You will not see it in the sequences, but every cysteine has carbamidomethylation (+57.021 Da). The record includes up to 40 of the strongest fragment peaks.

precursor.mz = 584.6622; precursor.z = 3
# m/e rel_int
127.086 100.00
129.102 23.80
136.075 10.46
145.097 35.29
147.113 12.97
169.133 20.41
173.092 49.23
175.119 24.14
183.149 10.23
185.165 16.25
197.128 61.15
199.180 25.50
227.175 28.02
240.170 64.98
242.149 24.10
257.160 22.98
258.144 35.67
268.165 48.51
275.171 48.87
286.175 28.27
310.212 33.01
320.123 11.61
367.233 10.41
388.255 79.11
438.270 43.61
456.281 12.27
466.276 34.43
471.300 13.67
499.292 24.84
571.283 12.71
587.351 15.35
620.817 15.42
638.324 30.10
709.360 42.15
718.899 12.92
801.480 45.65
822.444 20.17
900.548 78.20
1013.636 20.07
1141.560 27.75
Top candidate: TALLLVGDFLAGDYKR
Certainty: 0.99
Could also be: nothing close
Chemical formula: C81H130N20O23
Calculated mass: 1750.9618 Da
Precursor mass error: +1.7 ppm
Bonds covered: 9 of 15
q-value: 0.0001
Neutral mass: 1750.965 Da
Peak annotations: y1 = 175.119; y3 = 466.276; y5 = 638.324; y6 = 709.360; y7 = 822.444; y10 = 1141.560; y10^2 = 571.283; y11^2 = 620.817; b2 = 173.092; b3 = 286.175; b3-18 = 268.165; a2 = 145.097; int LAG = 242.149; int GDF = 320.123; Imm-Y = 136.075

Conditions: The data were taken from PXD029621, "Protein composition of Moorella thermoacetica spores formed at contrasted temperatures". Organism(s): Moorella thermoacetica ATCC 39073. Experimental condition: strain: ATCC 39073; material: spores; treatment: sporulation at 55 °C; medium: meat liver agar; extract: total spore protein extract. enzyme=trypsin. The measurements used Exactive Plus as the mass spectrometer and HCD for fragmentation.